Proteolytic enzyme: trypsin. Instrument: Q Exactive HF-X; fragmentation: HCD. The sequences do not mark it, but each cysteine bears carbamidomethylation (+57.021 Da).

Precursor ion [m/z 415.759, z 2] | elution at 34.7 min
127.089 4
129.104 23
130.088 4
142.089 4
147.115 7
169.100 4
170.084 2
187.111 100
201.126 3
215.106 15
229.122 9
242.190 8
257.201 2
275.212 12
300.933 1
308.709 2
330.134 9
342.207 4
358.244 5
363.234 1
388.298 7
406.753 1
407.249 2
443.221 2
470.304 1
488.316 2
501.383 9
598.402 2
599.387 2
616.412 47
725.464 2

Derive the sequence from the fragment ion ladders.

Precursor neutral mass is 829.503 Da (m/z 415.759, charge state 2+).

The y ions, taken from the C-terminus, build up from water plus a proton (19.018):
y1 147.115: +128.097 = K
y2 275.212: +128.097 = K
y3 388.298: +113.086 = L/I
y4 501.383: +113.085 = L/I
y5 616.412: +115.029 = D
Between the last y ion and the whole peptide (MH+): 214.10 = a gap that could be D + V

b ladder, starting at 1.007 for a proton, read from the N-terminus:
b2 215.106: +214.099 = a gap that could be D + V
b3 330.134: +115.028 = D
b4 443.221: +113.087 = L/I
Delta (MH+ - H2O - last b): 369.28 = a gap of unknown composition

Combined: [gap 214.099]DLLKK. These steps give only the mass of each gap. I and L are not distinguished.

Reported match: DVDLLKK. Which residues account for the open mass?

214.099 Da is DV, whose residues add up to 214.095.
Calculated mass 829.491 Da; observed 829.503 Da.

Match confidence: near certain
Peak labels:
129.104,y1-H2O
130.088,y1-NH3
147.115,y1
187.111,a2
201.126,internal-DL-CO
215.106,b2
229.122,internal-DL
242.190,internal-LK
257.201,y2-H2O
275.212,y2
308.709,y5^2
330.134,b3
342.207,internal-DLL
358.244,y6^2
388.298,y3
406.753,precursor-H2O^2
407.249,precursor-NH3^2
443.221,b4
470.304,internal-DLLK
501.383,y4
598.402,y5-H2O
599.387,y5-NH3
616.412,y5